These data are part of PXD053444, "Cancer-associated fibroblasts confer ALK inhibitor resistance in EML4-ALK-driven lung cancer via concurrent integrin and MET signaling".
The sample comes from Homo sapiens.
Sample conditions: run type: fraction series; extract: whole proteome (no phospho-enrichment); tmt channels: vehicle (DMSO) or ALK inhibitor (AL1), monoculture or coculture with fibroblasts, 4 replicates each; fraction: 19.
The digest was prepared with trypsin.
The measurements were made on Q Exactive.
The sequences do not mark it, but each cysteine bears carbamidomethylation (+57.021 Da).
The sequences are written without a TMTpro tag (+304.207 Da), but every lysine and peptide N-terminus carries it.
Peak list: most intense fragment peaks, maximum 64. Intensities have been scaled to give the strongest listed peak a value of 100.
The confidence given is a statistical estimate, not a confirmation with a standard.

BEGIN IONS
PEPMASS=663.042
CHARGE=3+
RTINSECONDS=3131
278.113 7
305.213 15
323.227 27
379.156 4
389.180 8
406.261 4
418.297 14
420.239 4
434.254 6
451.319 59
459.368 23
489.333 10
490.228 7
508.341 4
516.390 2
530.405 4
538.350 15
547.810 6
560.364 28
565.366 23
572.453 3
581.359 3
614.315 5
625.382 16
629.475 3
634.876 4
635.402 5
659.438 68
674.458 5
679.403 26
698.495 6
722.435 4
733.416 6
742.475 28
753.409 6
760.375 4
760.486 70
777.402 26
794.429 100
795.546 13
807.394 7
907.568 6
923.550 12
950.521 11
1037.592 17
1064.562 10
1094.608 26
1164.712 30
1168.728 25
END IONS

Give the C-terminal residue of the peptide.
Lysine [K].

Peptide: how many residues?
13 amino acid residues.

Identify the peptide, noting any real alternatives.
LAAVTYNGVDNNK
Match probability: 0.99

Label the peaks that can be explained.
y4: 794.429
b5: 760.486
b4: 659.438
y1: 451.319
b5-18: 742.475
y3: 679.403
b8: 1094.608
y4-17: 777.402
y2: 565.366
b7: 1037.592
whole tag: 305.213
b1: 418.297
b6: 923.550
y6: 950.521
y7: 1064.562
b2: 489.333
int(YN): 278.113
y8^2: 614.315

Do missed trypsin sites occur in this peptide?
The peptide contains none.